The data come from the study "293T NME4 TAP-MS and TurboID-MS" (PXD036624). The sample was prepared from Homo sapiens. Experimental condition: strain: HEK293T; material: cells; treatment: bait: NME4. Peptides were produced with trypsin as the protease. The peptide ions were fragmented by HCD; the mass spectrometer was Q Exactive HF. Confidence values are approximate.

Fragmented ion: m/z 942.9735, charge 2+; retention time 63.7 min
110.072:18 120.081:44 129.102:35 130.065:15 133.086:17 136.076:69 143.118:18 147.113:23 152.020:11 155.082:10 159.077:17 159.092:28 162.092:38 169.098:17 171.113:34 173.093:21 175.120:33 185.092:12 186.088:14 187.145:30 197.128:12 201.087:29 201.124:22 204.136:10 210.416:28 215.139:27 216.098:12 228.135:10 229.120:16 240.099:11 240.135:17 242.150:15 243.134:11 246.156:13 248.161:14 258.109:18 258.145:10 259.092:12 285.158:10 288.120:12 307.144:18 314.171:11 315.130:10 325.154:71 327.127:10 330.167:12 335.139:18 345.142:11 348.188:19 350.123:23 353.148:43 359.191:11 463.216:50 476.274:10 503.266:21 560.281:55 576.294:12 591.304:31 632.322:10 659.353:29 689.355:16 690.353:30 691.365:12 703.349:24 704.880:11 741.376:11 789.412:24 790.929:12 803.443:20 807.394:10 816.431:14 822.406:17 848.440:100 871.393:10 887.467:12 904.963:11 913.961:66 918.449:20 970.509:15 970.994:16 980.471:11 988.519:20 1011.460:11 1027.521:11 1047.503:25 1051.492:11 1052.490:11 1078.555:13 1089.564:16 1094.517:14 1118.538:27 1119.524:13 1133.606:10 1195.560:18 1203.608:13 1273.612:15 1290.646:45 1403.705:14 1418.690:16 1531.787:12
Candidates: {"[Carbamyl]-FYLDSGEQVLVDVETK": "35%"}
Precursor neutral mass: 1883.932 Da
Assignments:
- immonium F, 120.081
- y1-H2O, 129.102
- immonium Y, 136.076
- y1, 147.113
- y2, 248.161
- y3-H2O, 359.191
- y4, 476.274
- y5, 591.304
- y7, 803.443
- b10, 1195.560
- y13, 1418.690
- y14, 1531.787